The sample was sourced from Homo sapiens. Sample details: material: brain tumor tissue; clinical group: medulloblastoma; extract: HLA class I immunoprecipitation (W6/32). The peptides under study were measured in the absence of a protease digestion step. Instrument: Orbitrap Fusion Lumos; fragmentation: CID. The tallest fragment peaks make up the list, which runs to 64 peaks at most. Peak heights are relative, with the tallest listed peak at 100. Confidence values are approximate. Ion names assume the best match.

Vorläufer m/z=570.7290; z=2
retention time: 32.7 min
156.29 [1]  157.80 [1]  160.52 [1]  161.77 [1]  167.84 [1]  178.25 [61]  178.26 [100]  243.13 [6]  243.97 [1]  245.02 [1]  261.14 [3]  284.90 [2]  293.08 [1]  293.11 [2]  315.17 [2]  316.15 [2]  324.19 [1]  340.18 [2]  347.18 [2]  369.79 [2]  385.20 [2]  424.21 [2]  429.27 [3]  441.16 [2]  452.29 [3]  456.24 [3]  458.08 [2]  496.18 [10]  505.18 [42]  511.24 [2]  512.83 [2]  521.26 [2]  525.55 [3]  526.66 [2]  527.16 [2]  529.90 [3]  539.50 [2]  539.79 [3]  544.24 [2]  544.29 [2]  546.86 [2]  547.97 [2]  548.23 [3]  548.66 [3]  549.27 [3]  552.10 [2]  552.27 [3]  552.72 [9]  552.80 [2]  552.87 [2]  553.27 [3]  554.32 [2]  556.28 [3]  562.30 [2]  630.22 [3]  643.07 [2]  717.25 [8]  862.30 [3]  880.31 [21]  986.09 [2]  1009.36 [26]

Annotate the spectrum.
243.13	y2-H2O
261.14	y2
424.21	y3
496.18	b8-H2O^2
505.18	b8^2
511.24	y4
630.22	b5
717.25	b6
862.30	b7-H2O
880.31	b7
1009.36	b8

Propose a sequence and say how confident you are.
HESM(ox)ESYEL
Estimated confidence: very strong, 99%
Alternative assignments: n/a